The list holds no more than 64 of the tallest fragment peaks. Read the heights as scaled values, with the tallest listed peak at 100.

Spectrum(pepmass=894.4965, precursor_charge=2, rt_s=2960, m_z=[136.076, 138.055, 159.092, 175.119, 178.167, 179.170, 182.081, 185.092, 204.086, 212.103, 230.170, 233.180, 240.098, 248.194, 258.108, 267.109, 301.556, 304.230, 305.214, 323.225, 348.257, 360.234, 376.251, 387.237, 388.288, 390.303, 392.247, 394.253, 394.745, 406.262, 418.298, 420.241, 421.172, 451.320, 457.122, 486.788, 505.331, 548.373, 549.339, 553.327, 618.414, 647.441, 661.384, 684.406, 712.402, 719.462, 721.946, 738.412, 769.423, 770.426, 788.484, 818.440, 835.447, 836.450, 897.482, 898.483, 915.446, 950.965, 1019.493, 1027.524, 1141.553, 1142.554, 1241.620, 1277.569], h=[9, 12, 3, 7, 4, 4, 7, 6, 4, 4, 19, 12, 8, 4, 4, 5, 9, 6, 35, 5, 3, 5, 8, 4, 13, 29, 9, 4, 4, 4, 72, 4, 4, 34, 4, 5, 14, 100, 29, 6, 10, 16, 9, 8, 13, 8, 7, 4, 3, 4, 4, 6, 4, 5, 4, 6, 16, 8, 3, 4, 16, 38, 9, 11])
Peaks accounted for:
136.08,Y immonium
240.10,int. QE-H2O
258.11,int. QE
305.21,cleaved tag
390.30,a1
418.30,b1
451.32,y1
548.37,y2
549.34,b2
647.44,y3
684.41,a3
712.40,b3
769.42,b4
897.48,b5
1141.55,b7
First choice: [TMTpro]-LMYGQEDVPK[TMTpro]
Confidence: almost certain, 99%
Calculated monoisotopic mass: 1786.9785 Da; Mass error: -0.0 ppm; Explained intensity: 51%; Bonds covered: 8 of 9; Protein's organism: Rattus norvegicus; Neutral mass: 1786.978 Da

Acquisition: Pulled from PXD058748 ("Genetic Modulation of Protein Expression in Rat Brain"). Organism(s): Rattus norvegicus. Sample details: material: whole brain. The peptides come from proteins digested with trypsin. Setup: Orbitrap Fusion, HCD.